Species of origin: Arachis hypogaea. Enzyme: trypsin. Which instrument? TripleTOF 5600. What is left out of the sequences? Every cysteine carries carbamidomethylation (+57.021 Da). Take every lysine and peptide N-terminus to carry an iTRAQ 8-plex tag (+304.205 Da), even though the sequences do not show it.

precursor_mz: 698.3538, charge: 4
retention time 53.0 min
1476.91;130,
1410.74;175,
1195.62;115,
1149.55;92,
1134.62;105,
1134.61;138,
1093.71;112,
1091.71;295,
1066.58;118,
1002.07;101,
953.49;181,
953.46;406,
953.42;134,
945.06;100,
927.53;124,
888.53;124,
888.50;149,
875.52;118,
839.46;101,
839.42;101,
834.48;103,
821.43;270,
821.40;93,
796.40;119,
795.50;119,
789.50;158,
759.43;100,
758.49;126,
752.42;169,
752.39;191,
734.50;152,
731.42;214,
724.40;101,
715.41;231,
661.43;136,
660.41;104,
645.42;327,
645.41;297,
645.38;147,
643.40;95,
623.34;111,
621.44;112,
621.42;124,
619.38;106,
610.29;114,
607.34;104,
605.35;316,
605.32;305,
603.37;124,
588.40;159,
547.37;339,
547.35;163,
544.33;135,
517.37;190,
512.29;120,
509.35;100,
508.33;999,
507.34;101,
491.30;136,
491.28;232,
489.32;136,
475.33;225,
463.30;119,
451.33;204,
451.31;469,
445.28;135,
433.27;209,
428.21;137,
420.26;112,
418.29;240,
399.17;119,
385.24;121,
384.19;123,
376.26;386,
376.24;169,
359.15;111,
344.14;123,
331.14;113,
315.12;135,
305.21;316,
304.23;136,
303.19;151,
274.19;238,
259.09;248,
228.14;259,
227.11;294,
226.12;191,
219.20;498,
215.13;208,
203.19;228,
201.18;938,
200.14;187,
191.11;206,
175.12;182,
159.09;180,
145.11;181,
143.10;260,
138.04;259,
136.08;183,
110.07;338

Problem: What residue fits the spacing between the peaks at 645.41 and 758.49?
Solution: A residue mass of 113.08, that of leucine or isoleucine (L/I), matches the observed gap of 113.08.

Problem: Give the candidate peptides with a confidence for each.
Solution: WNFSNLENAFEDGGFLHGK, 0.99

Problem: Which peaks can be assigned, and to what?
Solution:
451.31,y1
645.41,y3
758.49,y4
1134.62,y8
1410.74,y10
491.30,b1
605.35,b2
752.42,b3
839.46,b4
953.49,b5
1066.58,b6
1195.62,b7
888.53,y5-NH3
623.34,y9-H2O++
821.43,b4-H2O
463.30,a1
724.40,a3
110.07,H immonium
159.09,W immonium
305.21,whole tag

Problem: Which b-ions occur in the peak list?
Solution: b1, b2, b3, b4, b5, b6 and b7.

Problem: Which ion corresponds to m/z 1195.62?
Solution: m/z 1195.62 is assigned as b7, that is, the first 7 residues (WNFSNLE), charge 1+.